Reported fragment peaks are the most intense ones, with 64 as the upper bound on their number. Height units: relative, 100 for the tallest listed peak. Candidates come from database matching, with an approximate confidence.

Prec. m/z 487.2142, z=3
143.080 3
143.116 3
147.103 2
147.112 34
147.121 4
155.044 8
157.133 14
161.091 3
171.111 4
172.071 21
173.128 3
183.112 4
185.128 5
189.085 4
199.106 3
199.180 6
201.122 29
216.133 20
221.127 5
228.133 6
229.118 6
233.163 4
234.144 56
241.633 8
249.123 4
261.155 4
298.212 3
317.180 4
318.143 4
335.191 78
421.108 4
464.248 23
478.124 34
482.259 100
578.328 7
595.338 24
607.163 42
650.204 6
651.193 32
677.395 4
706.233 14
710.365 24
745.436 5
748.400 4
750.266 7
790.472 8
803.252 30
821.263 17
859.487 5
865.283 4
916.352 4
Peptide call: GNPTVEVDLFTSK with an iron(III) ion in place of three protons (+52.911 Da) (unlocalised) 90%
Source protein: Alpha-enolase (ENO1, P06733)
Location: 16-28
Interpreted peaks: 147.112 (y1), 234.144 (y2), 335.191 (y3), 482.259 (y4), 241.633 (y4(2+)), 595.338 (y5), 710.365 (y6), 172.071 (b2), 651.193 (b6), 750.266 (b7), 865.283 (b8), 216.133 (y2-H2O), 317.180 (y3-H2O), 464.248 (y4-H2O), 155.044 (b2-NH3), 161.091 (internal TS-CO), 171.111 (internal PT-CO), 173.128 (internal TV-CO), 183.112 (internal TV-H2O), 189.085 (internal TS), 199.106 (internal PT), 201.122 (internal TV), 221.127 (internal FT-CO), 229.118 (internal DL), 249.123 (internal FT)

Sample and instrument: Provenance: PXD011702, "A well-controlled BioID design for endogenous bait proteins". Sample organism: Homo sapiens. Recorded for this sample: strain: HCT116; material: cells; treatment: doxorubicin and biotin; dose: doxorubicin 1 µM; biotin 50 µM; time: 24 h; medium: McCoy's 5A with dialyzed FBS; extract: streptavidin enrichment of biotinylated proteins. Protease for the digest: trypsin. The instrument was Q Exactive. Peaks come from MaxQuant's processed lists, in which most multiply charged fragments are given as 1+.